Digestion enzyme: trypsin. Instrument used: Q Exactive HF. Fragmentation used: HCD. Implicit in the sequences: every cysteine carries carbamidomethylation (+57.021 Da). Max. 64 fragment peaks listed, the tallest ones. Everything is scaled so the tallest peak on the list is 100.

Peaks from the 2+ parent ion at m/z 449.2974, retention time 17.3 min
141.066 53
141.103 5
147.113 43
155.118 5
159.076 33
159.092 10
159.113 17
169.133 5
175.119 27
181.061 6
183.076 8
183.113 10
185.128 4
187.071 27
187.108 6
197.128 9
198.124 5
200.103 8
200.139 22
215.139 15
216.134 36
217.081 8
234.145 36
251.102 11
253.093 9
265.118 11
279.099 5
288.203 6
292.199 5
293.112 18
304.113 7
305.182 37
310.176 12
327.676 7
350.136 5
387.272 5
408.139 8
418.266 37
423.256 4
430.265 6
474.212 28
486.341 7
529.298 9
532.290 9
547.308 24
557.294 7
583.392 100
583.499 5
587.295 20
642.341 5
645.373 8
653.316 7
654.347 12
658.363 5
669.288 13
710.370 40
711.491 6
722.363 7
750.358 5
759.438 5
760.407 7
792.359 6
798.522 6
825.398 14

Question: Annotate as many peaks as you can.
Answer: 583.392: y5 | 175.119: y1 | 159.113: a2 | 486.341: y4 | 187.108: b2 | 798.522: y7 | 711.491: y6 | 387.272: y3 | 292.199: y5²⁺

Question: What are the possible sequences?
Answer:
1) VSKPVLVR | confident, 99%
Looks chimeric with: ADYEIASK, charge 2, m/z 448.72; its peaks: 147.113: y1 | 187.071: b2 | 234.145: y2 | 305.182: y3 | 350.136: b3 | 418.266: y4 | 547.308: y5 | 710.370: y6 | 825.398: y7